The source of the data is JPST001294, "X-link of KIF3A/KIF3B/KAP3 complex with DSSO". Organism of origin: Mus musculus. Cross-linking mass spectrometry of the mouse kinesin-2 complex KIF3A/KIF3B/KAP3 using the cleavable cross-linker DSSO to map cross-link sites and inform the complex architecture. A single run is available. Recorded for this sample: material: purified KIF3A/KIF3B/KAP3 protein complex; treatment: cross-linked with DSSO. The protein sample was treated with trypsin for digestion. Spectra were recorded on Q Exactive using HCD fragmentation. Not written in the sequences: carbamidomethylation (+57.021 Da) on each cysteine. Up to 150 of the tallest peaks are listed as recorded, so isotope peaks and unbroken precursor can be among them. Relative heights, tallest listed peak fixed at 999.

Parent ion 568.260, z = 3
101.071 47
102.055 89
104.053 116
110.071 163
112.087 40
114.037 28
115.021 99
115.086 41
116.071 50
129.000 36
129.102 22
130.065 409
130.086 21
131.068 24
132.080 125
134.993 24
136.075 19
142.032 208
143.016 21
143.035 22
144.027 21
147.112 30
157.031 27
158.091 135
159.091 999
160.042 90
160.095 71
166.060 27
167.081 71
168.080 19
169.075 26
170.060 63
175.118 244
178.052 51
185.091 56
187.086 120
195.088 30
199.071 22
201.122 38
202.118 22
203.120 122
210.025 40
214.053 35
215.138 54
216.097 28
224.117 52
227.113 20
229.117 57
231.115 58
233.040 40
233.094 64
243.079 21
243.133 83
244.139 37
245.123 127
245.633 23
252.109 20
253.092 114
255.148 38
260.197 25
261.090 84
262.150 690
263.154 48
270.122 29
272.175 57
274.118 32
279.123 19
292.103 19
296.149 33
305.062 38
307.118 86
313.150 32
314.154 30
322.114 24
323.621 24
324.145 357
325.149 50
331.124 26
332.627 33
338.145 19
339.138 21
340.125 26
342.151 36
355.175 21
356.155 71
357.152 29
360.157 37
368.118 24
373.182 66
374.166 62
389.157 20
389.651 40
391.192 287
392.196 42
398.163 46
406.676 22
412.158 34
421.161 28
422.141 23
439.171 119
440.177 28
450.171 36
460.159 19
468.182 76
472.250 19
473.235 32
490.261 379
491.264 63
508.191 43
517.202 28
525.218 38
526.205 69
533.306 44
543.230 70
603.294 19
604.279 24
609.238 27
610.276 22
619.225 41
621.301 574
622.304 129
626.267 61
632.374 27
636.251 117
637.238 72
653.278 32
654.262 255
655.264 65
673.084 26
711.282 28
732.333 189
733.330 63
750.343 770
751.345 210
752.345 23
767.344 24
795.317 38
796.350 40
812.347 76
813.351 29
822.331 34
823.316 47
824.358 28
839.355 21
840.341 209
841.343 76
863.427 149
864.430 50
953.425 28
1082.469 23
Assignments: y1 (175.12), y2 (262.15), y3 (391.19), y4 (490.26), y4²⁺ (245.63), y5 (621.30), y6 (750.34), y7 (863.43), b2 (324.15), b3 (439.17), b4 (526.21), b5 (654.26), b6 (840.34), b7 (953.43), b8 (1082.47), y1-NH3 (158.09), y2-H2O (244.14), y2-NH3 (245.12), y3-H2O (373.18), y3-NH3 (374.17), y4-H2O (472.25), y4-NH3 (473.24), y5-H2O (603.29), y5-NH3 (604.28), y6-H2O (732.33), b3-H2O (421.16), b3-NH3 (422.14), b4-H2O (508.19), b5-H2O (636.25), b5-NH3 (637.24), b6-H2O (822.33), b6-NH3 (823.32), b6-NH3²⁺ (412.16), a2 (296.15), a5 (626.27), a6 (812.35), internal VE-CO (201.12), internal MV-CO (203.12), internal LE-CO (215.14), internal SQ (216.10), internal VE (229.12), internal MV (231.12), internal EM-CO (233.09), internal EM-H2O (243.08), internal LE (243.13), internal HN(+0.98) (253.09), internal EM (261.09), internal HN(+0.98)S-H2O (322.11), internal N(+0.98)SQ (331.12), internal HN(+0.98)S (340.13), internal EMV (360.16), internal HN(+0.98)SQ (468.18), internal N(+0.98)SQW (517.20), imm. Q (101.07), imm. E (102.06), imm. M (104.05), imm. H (110.07), imm. R-NH3 (112.09), imm. W (159.09), imm. W M+1 (160.10), y2 M+1 (263.15), b2 M+1 (325.15), y3 M+1 (392.20), b3 M+1 (440.18), y4 M+1 (491.26), y5 M+1 (622.30), b5 M+1 (655.26), y6-H2O M+1 (733.33), y6 M+1 (751.35), y6 M+2 (752.35), a6 M+1 (813.35), b6 M+1 (841.34), y7 M+1 (864.43)
ID: WHN(+0.98)SQWLEMVESR
Confidence: 98%
Modifications: deamidation on N3
Elemental formula: C75H107N21O23S
Monoisotopic mass: 1701.7569 Da
Intensity explained: 72%
Bonds covered: 11 of 12
From protein: Kinesin-associated protein 3 (Kifap3, P70188)
Protein's organism: Mus musculus
Precursor neutral mass: 1701.758 Da
Stretches of unproven order: W1-H2